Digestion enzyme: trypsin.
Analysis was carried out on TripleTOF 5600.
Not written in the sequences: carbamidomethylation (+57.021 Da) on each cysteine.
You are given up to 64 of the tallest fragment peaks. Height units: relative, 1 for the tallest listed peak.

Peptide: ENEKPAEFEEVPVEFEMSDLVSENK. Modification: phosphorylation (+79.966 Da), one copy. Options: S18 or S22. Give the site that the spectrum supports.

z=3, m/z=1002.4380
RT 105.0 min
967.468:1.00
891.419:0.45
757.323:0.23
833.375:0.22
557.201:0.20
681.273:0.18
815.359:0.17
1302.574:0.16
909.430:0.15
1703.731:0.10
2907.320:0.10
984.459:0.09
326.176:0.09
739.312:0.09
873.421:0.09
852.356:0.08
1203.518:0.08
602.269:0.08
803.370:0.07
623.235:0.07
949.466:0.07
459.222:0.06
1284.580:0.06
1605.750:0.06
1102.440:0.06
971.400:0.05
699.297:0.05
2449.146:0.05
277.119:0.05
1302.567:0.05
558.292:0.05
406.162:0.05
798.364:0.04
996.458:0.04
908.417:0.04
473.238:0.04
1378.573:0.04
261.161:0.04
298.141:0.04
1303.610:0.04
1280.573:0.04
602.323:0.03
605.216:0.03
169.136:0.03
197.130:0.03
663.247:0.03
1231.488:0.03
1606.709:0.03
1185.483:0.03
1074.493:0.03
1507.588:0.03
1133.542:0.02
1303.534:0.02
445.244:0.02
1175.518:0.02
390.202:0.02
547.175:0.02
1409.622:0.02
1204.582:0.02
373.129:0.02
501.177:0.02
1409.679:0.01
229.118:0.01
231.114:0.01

Modification at S22 explains y4 at 557.201, b20(2+) at 1175.518 and b21 at 2449.146; modification at S18 does not. Position of the modification: S22. Written out: ENEKPAEFEEVPVEFEMSDLVS[+79.9663]ENK.

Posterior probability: 99%
Ions assigned: 261.161 y2 | 390.202 y3 | 557.201 y4 | 971.400 y8 | 1102.440 y9 | 1231.488 y10 | 1378.573 y11 | 1507.588 y12 | 1703.731 y14 | 852.356 y14(2+) | 373.129 b3 | 798.364 b7 | 1074.493 b9 | 1203.518 b10 | 602.269 b10(2+) | 1302.574 b11 | 1175.518 b20(2+) | 2449.146 b21 | 459.222 y4-98 | 558.292 y5-98 | 873.421 y8-98 | 1280.573 y11-98 | 681.273 y11-17(2+) | 1409.622 y12-98 | 1605.750 y14-98 | 803.370 y14-98(2+) | 1185.483 b10-18 | 1284.580 b11-18 | 298.141 int(PAE) | 406.162 int(EFE) | 473.238 int(PVEF)